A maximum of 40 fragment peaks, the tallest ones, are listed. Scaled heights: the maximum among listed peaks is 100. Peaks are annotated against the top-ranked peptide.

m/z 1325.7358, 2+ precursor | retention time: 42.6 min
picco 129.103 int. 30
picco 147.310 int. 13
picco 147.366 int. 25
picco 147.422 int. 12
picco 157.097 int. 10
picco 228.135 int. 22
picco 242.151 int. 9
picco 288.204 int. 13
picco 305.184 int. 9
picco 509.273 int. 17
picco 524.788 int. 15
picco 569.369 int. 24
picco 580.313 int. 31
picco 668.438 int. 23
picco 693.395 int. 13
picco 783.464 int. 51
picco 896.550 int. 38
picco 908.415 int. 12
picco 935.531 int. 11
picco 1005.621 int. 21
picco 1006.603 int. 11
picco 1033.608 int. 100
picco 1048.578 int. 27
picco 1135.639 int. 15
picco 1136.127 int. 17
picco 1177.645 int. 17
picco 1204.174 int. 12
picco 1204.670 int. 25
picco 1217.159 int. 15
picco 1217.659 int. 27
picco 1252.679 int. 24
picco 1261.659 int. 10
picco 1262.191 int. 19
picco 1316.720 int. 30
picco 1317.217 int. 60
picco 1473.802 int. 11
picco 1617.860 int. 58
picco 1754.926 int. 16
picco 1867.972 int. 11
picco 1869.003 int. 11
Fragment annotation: 509.273 is y4 | 580.313 is y5 | 693.395 is y6 | 935.531 is y8 | 1617.860 is y14 | 1754.926 is y15 | 1204.174 is y21^2 | 569.369 is b5 | 668.438 is b6 | 783.464 is b7 | 896.550 is b8 | 1033.608 is b9 | 1473.802 is b13 | 1135.639 is b20^2 | 1217.159 is b21^2 | 1252.679 is b22^2 | 129.103 is y1-18 | 1316.720 is parent-18^2 | 1317.217 is parent-17^2 | 228.135 is int(IN) | 1204.670 is y21^2+i | 1217.659 is b21^2+i
Suggested sequence: KDILVVDLHPVEDEINKLAQYAK
P(correct): 99%
Close rivals: nothing close
Modified residues: none | Molecular formula: C120H196N30O37 | Monoisotopic mass: 2649.4378 Da | Matched intensity: 72% | Cleavages seen: 14 of 22 | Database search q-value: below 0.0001 | Taxon: Methanococcus maripaludis | Precursor neutral mass: 2649.457 Da | Order not fixed by the main ion series: K1-D2, I3-V5, P10-D13, E14-I15, N16-K17

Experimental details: Organisms in this study: Nitratidesulfovibrio vulgaris str. Hildenborough and Methanococcus maripaludis S2. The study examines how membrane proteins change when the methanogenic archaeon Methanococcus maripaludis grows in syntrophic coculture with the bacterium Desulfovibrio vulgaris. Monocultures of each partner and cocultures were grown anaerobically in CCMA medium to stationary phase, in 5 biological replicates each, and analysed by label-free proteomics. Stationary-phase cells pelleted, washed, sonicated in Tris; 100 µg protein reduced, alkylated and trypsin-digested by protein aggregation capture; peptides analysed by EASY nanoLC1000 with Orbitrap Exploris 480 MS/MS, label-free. Sample conditions: material: whole cells; medium: CCMA medium, anaerobic, 37 °C; time: stationary phase. Proteins were subjected to digestion with trypsin. These are HCD spectra acquired on Orbitrap Exploris 480.